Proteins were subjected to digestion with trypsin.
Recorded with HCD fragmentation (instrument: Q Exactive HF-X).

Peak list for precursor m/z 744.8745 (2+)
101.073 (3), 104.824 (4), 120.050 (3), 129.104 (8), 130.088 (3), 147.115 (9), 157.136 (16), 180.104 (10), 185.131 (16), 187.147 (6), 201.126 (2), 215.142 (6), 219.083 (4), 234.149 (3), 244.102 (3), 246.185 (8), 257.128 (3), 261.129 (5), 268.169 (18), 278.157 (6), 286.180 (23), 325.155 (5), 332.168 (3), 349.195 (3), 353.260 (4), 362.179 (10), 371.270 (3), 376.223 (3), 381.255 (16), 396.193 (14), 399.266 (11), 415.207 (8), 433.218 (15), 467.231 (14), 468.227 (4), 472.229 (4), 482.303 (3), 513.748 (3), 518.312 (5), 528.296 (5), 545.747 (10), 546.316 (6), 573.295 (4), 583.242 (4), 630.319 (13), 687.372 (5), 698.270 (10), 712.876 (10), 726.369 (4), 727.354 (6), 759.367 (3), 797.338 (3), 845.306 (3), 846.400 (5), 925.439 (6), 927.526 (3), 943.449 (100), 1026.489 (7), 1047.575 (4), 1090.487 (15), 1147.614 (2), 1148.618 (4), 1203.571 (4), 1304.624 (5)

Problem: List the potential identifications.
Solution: AITLM[Oxidation]PSEGPDDVK - 99%

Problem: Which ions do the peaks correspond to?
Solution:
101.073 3 n/a
104.824 4 n/a
120.050 3 n/a
129.104 8 y1-H2O
130.088 3 y1-NH3
147.115 9 y1
157.136 16 a2
180.104 10 n/a
185.131 16 b2
187.147 6 internal-IT-CO
201.126 2 n/a
215.142 6 internal-IT
219.083 4 n/a
234.149 3 n/a
244.102 3 n/a
246.185 8 y2
257.128 3 n/a
261.129 5 internal-LM[Oxidation]
268.169 18 b3-H2O
278.157 6 n/a
286.180 23 b3
325.155 5 n/a
332.168 3 n/a
349.195 3 n/a
353.260 4 n/a
362.179 10 internal-TLM[Oxidation]
371.270 3 a4
376.223 3 n/a
381.255 16 b4-H2O
396.193 14 n/a
399.266 11 b4
415.207 8 n/a
433.218 15 n/a
467.231 14 n/a
468.227 4 n/a
472.229 4 y9^2
482.303 3 b5-CH4SO
513.748 3 y10-CH4SO^2
518.312 5 n/a
528.296 5 b5-H2O
545.747 10 y10^2
546.316 6 n/a
573.295 4 y5
583.242 4 internal-PSEGPD
630.319 13 y6
687.372 5 n/a
698.270 10 n/a
712.876 10 parent-CH4SO^2
726.369 4 n/a
727.354 6 n/a
759.367 3 y7
797.338 3 n/a
845.306 3 n/a
846.400 5 y8
925.439 6 y9-H2O
927.526 3 n/a
943.449 100 y9
1026.489 7 y10-CH4SO
1047.575 4 n/a
1090.487 15 y10
1147.614 2 n/a
1148.618 4 n/a
1203.571 4 y11
1304.624 5 y12

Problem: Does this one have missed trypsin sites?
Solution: It has none.

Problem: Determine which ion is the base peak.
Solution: For m/z 943.449, the assignment is y9: the last 9 residues (PSEGPDDVK), charge 1+.

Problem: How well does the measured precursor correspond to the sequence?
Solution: m/z (calc) = 744.8662; error = +11.2 ppm.

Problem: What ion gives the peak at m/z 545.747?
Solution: m/z 545.747, ion y10^2, the last 10 residues (MPSEGPDDVK), charge 2+.